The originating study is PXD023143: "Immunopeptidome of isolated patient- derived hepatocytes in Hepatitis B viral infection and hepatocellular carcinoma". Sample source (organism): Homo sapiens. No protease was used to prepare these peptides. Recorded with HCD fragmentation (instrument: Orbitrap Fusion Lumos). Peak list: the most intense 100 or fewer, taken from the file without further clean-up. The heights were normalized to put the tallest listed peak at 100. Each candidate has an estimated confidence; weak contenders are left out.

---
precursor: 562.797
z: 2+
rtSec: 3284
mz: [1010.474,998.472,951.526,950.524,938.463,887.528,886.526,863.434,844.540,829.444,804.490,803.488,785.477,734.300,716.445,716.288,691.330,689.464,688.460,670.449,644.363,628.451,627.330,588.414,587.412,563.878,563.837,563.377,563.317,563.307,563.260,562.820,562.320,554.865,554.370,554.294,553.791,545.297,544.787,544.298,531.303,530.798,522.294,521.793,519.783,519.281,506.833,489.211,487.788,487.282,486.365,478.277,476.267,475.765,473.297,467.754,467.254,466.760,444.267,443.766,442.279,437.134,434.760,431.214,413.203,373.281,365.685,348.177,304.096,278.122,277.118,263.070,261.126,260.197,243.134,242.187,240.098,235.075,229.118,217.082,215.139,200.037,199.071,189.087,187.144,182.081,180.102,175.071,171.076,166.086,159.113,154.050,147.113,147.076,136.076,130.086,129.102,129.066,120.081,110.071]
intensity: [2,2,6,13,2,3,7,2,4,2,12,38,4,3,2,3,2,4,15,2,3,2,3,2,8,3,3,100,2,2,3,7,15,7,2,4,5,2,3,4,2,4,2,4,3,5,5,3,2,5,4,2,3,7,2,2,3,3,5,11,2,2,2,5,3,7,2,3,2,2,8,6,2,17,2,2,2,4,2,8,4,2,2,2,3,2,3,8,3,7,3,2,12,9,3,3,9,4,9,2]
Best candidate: SSM(ox)DTTLILK
Estimated probability: 0.99
Mods: oxidation on M3; Elemental formula: C47H85N11O18S; Monoisotopic mass: 1123.5795 Da; Intensity explained: 51%; Bond coverage: 9 of 9; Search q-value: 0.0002; Source protein: Centrosomal protein of 170 kDa (CEP170, Q5SW79); Precursor neutral mass: 1123.579 Da; Order not shown by the fragments: none
Peak assignments: 147.113: y1, 260.197: y2, 373.281: y3, 486.365: y4, 587.412: y5, 688.460: y6, 803.488: y7, 950.524: y8, 475.765: y8^2, 519.281: y9^2, 175.071: b2, 437.134: b4, 129.102: y1-H2O, 130.086: y1-NH3, 242.187: y2-H2O, 670.449: y6-H2O, 785.477: y7-H2O, 886.526: y8-CH4SO, 443.766: y8-CH4SO^2, 466.760: y8-H2O^2, 467.254: y8-NH3^2, 487.282: y9-CH4SO^2, 304.096: b3-H2O, 734.300: b7-H2O, 147.076: a2, 530.798: prec-CH4SO^2, 553.791: prec-H2O^2, 187.144: TL-CO internal, 189.087: DT-CO internal, 199.071: DT-H2O internal, 215.139: TL internal, 217.082: DT internal, 235.075: SM(ox) internal, 263.070: M(ox)D internal, 431.214: DTTL internal, 444.267: y8-CH4SO^2 M+1, 467.754: y8-NH3^2 M+1, 476.267: y8^2 M+1, 487.788: y9-CH4SO^2 M+1, 519.783: y9^2 M+1, 531.303: prec-CH4SO^2 M+1, 554.294: prec-H2O^2 M+1, 588.414: y5 M+1, 689.464: y6 M+1, 804.490: y7 M+1, 887.528: y8-CH4SO M+1, 951.526: y8 M+1